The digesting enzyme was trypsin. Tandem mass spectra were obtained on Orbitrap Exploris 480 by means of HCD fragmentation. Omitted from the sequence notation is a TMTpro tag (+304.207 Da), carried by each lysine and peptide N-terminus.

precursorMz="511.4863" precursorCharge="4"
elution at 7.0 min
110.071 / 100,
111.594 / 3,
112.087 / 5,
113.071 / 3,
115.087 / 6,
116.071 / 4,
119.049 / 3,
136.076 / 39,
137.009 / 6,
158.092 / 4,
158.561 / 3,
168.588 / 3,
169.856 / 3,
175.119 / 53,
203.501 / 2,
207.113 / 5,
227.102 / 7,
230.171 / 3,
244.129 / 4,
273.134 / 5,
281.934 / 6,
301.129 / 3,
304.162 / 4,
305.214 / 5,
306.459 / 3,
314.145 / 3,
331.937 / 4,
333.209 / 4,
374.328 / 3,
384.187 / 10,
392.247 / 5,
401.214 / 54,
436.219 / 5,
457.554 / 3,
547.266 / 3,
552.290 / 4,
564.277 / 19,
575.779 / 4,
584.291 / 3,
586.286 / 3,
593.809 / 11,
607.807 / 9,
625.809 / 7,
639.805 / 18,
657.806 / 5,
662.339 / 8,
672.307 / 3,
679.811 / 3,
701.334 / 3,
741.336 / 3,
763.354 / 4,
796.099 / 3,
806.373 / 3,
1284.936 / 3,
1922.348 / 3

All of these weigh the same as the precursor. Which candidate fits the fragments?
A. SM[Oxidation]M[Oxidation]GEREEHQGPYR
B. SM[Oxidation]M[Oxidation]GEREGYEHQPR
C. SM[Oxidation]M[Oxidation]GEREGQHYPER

Final answer: C, SM[Oxidation]M[Oxidation]GEREGQHYPER.

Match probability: 0.99
Identified fragments:
| m/z | ion |
|---|---|
| 110.071 | immonium H |
| 112.087 | immonium R-NH3 |
| 136.076 | immonium Y |
| 158.092 | y1-NH3 |
| 175.119 | y1 |
| 227.102 | PE internal |
| 273.134 | HY-CO internal |
| 301.129 | HY internal |
| 304.162 | y2 |
| 305.214 | whole tag |
| 384.187 | y3-NH3 |
| 392.247 | b1 |
| 401.214 | y3 |
| 564.277 | y4 |
| 586.286 | y9++ |
| 701.334 | y5 |